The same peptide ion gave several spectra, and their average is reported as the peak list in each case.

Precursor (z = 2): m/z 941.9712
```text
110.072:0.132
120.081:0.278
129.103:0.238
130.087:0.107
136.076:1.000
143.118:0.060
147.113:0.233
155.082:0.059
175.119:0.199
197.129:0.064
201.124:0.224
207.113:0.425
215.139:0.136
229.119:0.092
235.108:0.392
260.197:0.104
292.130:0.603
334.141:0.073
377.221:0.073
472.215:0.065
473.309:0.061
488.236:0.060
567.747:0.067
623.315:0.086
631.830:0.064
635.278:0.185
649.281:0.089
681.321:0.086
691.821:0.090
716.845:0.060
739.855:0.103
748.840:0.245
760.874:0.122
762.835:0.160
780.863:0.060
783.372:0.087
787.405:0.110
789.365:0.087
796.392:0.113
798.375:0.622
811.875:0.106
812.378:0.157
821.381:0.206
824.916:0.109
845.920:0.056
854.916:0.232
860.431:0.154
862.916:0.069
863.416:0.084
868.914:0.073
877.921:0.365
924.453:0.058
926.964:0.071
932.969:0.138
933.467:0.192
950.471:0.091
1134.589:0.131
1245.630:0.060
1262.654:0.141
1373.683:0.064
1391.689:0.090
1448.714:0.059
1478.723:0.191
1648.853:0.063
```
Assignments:
| m/z | ion |
|---|---|
| 787.405 | y7 |
| 950.471 | y8 |
| 1134.589 | y10 |
| 1262.654 | y11 |
| 631.830 | y11^2 |
| 1391.689 | y12 |
| 1478.723 | y13 |
| 739.855 | y13^2 |
| 796.392 | y14^2 |
| 1648.853 | y15 |
| 824.916 | y15^2 |
| 860.431 | y16^2 |
| 235.108 | b2 |
| 292.130 | b3 |
| 933.467 | b9 |
| 1245.630 | y11-NH3 |
| 623.315 | y11-NH3^2 |
| 1373.683 | y12-H2O |
| 207.113 | a2 |
| 932.969 | prec-H2O^2 |
| 201.124 | internal LS |
| 136.076 | Y immonium |
Top candidate: YAGLSEQALYYIGGVIK and a potassium ion in place of a proton (+37.956 Da), position not fixed by the fragments (confident, 99%)
Protein's organism: Escherichia coli

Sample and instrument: Organism(s): Escherichia coli. Method used for fragmentation: HCD.